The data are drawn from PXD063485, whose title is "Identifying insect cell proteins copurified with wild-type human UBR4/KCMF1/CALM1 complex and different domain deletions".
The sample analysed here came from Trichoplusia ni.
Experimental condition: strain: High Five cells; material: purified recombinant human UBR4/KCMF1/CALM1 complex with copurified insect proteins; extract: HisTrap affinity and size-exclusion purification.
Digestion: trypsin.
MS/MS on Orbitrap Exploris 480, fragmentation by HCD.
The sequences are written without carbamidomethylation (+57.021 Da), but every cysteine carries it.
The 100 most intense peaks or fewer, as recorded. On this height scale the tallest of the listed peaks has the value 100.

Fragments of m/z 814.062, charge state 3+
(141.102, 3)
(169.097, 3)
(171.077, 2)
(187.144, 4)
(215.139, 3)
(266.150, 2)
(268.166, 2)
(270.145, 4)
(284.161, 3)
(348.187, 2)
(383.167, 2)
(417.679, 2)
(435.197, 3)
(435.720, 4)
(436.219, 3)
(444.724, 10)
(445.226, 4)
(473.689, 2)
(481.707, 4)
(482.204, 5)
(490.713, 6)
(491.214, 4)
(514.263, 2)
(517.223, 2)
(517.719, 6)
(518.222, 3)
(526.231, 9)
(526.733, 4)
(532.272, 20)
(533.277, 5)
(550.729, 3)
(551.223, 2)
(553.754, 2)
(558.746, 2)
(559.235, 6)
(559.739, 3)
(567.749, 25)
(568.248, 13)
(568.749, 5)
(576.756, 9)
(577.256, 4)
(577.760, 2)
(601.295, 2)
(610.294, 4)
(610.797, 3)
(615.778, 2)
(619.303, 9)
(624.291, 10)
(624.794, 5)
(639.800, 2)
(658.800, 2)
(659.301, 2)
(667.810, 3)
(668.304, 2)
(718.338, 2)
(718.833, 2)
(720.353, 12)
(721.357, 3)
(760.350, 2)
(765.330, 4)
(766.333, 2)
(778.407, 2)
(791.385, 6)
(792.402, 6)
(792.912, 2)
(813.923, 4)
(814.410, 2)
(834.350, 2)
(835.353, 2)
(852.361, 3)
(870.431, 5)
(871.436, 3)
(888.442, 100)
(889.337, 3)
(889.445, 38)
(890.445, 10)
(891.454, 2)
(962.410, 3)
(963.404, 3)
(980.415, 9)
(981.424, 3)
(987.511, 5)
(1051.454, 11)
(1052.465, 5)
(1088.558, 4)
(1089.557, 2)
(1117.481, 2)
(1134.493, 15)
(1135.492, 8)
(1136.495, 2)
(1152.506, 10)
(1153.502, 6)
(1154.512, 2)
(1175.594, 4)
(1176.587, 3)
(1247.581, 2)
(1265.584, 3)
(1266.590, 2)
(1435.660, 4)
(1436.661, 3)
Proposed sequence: DLNHGNNSQATISTVPATSPSSGGK
ID confidence: 99%
Molecular formula: C99H162N32O40
Monoisotopic mass: 2439.1626 Da
Matched intensity: 87%
Backbone bonds with an ion: 14 of 24
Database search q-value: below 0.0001
Protein's organism: Trichoplusia ni
Residues the ladder does not order: D1-N7, P20-S21, S22-K25
Ion assignments: y10 at 888.442, y10 iso1 at 889.445, b11-H2O++ at 567.749, y6 at 532.272, b11-H2O at 1134.493, b11-H2O++ iso1 at 568.248, y8 at 720.353, b10 at 1051.454, b12-H2O++ at 624.291, b11 at 1152.506, y10++ at 444.724, y10 iso2 at 890.445, y7 at 619.303, b10++ at 526.231, b11++ at 576.756, b9 at 980.415, b11-H2O iso1 at 1135.492, b9++ at 490.713, b10-NH3++ at 517.719, y9 at 791.385, b11 iso1 at 1153.502, y6 iso1 at 533.277, b9-NH3++ at 482.204, b10 iso1 at 1052.465, b11-H2O++ iso2 at 568.749, b12-H2O++ iso1 at 624.794, y10-H2O at 870.431, y11 at 987.511, b11++ iso1 at 577.256, y13 at 1175.594, y10++ iso1 at 445.226, b14-H2O at 1435.660, y10-H2O++ at 435.720, b9++ iso1 at 491.214, y12 at 1088.558, b9-H2O++ at 481.707, b10++ iso1 at 526.733, b7 at 765.330, int TI-CO at 187.144, int PAT at 270.145, int PA at 169.097, b8 at 852.361, b14-H2O iso1 at 1436.661, b9-H2O at 962.410, b9 iso1 at 981.424, y10-H2O iso1 at 871.436, b12 at 1265.584, b10-NH3++ iso1 at 518.222, y10-H2O++ iso1 at 436.219, b13-H2O++ at 667.810, int PA-CO at 141.102, y8 iso1 at 721.357, int TI at 215.139, y13 iso1 at 1176.587, b12 iso1 at 1266.590, b12-H2O at 1247.581, b8-H2O at 834.350, y10 iso3 at 891.454, b11-H2O iso2 at 1136.495, y12 iso1 at 1089.557, y6-H2O at 514.263, b14-H2O++ at 718.338, b7 iso1 at 766.333, b8-H2O iso1 at 835.353, int VPA at 268.166, y4 at 348.187, y7-H2O at 601.295, b8-H2O++ at 417.679, b10-H2O++ at 517.223, b7++ at 383.167, b14-H2O++ iso1 at 718.833, b11++ iso2 at 577.760, b11 iso2 at 1154.512